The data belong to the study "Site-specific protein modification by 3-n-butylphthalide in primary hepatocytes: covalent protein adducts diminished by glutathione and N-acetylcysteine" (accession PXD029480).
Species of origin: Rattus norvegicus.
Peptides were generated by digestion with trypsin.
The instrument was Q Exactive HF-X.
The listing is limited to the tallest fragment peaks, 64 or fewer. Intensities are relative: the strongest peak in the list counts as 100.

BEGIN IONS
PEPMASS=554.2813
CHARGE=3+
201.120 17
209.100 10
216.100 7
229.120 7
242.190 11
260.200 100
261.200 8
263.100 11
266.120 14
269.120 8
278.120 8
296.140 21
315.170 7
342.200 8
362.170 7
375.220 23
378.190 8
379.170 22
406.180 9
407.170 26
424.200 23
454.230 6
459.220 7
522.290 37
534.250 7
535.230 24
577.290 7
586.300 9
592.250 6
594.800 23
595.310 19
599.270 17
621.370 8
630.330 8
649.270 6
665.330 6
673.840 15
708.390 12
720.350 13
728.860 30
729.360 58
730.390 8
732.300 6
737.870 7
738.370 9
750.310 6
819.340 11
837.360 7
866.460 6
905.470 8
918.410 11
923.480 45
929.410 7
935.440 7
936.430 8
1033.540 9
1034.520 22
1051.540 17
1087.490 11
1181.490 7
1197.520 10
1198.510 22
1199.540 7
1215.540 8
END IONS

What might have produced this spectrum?
SVQSAHQGGTSVFDLK [0.99]

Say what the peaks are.
y2 at 260.200 | y3 at 375.220 | y4 at 522.290 | y5 at 621.370 | y6 at 708.390 | y8 at 866.460 | y9 at 923.480 | y10 at 1051.540 | y11 2+ at 594.800 | y12 2+ at 630.330 | y13 2+ at 673.840 | y14 2+ at 737.870 | b3 at 315.170 | y9-H2O at 905.470 | y10-H2O at 1033.540 | y10-NH3 at 1034.520 | y11-NH3 2+ at 586.300 | y13-NH3 2+ at 665.330 | y14-H2O 2+ at 728.860 | y14-NH3 2+ at 729.360 | b7-H2O at 720.350 | b10-H2O at 935.440 | b10-NH3 at 936.430 | int(DL) at 229.120 | int(FD) at 263.100 | int(VFD) at 362.170 | y14 2+ M+1 at 738.370

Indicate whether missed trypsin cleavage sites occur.
There are none.

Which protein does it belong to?
Solute carrier family 22 member 18 (Slc67a1, Q6AY78), residues 202 to 217 (shared; other genes: 1).

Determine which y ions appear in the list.
y2, y3, y4, y5, y6, y8, y9, y10, y11, y12, y13 and y14.

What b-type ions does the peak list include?
b3.